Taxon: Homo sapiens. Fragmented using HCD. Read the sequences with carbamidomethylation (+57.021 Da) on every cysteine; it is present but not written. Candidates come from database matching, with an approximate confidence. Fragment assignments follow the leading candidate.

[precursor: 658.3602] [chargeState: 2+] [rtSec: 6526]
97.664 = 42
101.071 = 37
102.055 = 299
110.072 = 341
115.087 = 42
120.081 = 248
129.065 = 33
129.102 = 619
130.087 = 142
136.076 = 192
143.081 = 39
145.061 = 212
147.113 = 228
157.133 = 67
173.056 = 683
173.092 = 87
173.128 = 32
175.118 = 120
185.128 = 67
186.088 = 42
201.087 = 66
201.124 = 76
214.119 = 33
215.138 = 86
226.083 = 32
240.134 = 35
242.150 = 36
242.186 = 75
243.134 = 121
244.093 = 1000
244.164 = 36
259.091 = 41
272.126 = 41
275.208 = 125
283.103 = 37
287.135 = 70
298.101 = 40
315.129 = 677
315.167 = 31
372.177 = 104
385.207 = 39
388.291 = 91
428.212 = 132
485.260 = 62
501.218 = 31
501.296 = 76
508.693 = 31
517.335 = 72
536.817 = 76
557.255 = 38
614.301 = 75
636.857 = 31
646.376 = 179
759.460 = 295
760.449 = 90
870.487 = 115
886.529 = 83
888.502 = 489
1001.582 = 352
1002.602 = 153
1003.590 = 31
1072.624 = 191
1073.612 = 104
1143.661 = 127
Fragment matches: 147.113 [y_1+ +K] | 275.208 [y_2+ +K] | 388.291 [y_3+ +L] | 517.335 [y_4+ +E] | 646.376 [y_5+ +E] | 759.460 [y_6+ +L] | 888.502 [y_7+ +E] | 1001.582 [y_8+ +L] | 501.296 [y_8++] | 1072.624 [y_9+ +A] | 536.817 [y_9++] | 1143.661 [y_10+ +A] | 173.056 [b_1+ +(+43.01)-E] | 244.093 [b_2+ +A] | 315.129 [b_3+ +A] | 428.212 [b_4+ +L] | 557.255 [b_5+ +E] | 129.102 [y_1-H2O+] | 130.087 [y_1-NH3+] | 870.487 [y_7-H2O+] | 226.083 [b_2-H2O+] | 145.061 [a_1+] | 287.135 [a_3+] | 115.087 [internal AA-CO] | 143.081 [internal AA] | 157.133 [internal AL-CO] | 185.128 [internal AL] | 215.138 [internal LE-CO] | 242.186 [internal LK] | 243.134 [internal LE] | 259.091 [internal EE] | 372.177 [internal ELE] | 385.207 [internal AALE] | 485.260 [internal LELE] | 501.218 [internal ELEE] | 102.055 [immonium E]
Best candidate: (+43.01)-EAALELEELKK 99%
Modified residues: carbamylation on the N-terminus
Explained intensity: 76%
Backbone bonds with an ion: 10 of 10
Residues whose order the peaks leave open: none